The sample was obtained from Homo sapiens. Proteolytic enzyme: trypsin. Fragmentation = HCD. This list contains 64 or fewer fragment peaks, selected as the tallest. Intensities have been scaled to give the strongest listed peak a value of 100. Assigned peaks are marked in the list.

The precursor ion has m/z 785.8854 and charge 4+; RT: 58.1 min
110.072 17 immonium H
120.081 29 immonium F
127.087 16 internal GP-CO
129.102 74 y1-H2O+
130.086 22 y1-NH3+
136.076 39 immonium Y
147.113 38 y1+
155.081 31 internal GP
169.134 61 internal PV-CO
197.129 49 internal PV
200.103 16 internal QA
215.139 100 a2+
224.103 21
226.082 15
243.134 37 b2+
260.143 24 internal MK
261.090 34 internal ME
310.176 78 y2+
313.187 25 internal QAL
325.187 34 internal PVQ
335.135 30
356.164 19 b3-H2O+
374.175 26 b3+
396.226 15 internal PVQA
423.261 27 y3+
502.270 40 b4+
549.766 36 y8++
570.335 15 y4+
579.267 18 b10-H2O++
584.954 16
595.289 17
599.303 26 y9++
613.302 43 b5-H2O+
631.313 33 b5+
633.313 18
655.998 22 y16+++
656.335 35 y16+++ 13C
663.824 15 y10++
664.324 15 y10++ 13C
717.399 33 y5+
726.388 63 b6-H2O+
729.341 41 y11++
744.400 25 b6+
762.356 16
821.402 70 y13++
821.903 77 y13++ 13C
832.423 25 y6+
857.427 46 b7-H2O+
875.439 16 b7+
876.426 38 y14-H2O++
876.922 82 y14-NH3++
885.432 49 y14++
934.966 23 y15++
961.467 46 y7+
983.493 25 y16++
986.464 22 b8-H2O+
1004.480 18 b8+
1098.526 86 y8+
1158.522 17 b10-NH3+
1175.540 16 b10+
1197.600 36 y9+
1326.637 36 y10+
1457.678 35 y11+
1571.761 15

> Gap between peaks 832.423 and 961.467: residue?
Peak-to-peak difference 129.044; matches glutamate (E), residue mass 129.043.

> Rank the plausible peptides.
EIMKELMENGPVQALMEVHEDFFLYK
Certainty: 0.99
Lower-ranked matches: -